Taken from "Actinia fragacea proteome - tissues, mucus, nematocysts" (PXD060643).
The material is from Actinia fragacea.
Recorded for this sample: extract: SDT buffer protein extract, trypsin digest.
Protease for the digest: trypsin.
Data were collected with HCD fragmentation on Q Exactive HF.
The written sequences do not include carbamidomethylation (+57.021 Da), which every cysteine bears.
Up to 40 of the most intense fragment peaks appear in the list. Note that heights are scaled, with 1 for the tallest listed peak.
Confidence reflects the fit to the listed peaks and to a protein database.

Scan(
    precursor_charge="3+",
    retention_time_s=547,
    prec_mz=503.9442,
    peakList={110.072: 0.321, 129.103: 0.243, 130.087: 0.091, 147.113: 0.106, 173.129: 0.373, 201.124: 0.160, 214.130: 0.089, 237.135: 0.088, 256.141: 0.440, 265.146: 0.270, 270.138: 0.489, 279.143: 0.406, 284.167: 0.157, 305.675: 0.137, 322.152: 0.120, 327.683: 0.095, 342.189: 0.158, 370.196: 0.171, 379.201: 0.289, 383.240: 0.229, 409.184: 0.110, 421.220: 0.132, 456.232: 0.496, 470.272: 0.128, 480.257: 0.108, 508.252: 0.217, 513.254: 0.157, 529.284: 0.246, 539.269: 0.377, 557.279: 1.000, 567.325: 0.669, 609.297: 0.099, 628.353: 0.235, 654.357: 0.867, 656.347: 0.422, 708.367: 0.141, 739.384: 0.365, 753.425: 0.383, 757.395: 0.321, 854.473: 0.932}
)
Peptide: RGQNTVTVSPSHVK
P(correct): 0.99
Chemical formula: C63H108N22O21
Monoisotopic mass: 1508.8059 Da
Explained intensity: 87%
Bond coverage: 11 of 13
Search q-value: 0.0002
Source protein: Neurogenic locus notch homolog protein 1-like isoform X1 (LOC116305499, A0A6P8IW82)
Precursor neutral mass: 1508.811 Da
Fragment matches: y1 147.113, y3 383.240, y4 470.272, y5 567.325, y5^2 284.167, y6 654.357, y6^2 327.683, y7 753.425, y8 854.473, b2 214.130, b3 342.189, b4 456.232, b5 557.279, b5^2 279.143, b6 656.347, b7 757.395, b7^2 379.201, y1-H2O 129.103, y1-NH3 130.087, b5-H2O 539.269, b5-H2O^2 270.138, b7-H2O 739.384, b7-H2O^2 370.196, a5 529.284, a6 628.353, int TV-CO 173.129, int TV 201.124, int HV 237.135, int PSH 322.152, int SPSH 409.184, int PSHV 421.220, immonium H 110.072